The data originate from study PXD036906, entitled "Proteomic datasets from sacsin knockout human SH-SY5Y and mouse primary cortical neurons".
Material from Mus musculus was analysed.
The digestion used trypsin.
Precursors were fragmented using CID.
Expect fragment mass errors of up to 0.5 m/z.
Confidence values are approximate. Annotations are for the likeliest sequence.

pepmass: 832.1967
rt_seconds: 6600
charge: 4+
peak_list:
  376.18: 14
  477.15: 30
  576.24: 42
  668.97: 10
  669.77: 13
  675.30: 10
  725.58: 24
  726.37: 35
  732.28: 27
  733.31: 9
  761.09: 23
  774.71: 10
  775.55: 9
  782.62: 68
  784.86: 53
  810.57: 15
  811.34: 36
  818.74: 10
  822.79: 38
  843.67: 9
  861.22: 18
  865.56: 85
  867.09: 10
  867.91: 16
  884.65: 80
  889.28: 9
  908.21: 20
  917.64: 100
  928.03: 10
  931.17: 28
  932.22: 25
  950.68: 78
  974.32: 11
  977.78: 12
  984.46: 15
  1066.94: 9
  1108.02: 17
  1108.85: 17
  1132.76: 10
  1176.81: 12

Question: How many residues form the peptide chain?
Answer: A total of 26 residues.

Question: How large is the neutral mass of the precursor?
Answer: Result 3324.758 Da; calc: (m/z − 1.00728) × 4.

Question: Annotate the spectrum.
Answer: y1 at 376.18 | y2 at 477.15 | y3 at 576.24 | y4 at 675.30 | y11 2+ at 726.37 | y5 at 732.28 | y5 isotope at 733.31 | b19 3+ at 784.86 | y13 2+ at 843.67 | b21 3+ at 865.56 | b22 3+ at 884.65 | b14 2+ at 889.28 | b23 3+ at 917.64 | b24 3+ at 950.68 | y15 2+ or y7 at 974.32 | y17 2+ at 1066.94 | b18 2+ at 1108.02 | y18 2+ at 1132.76 | b19 2+ at 1176.81

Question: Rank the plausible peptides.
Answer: (+229.16)-DFLGEASIMGQFDHPNIIHLEGVVTK(+229.16), 99%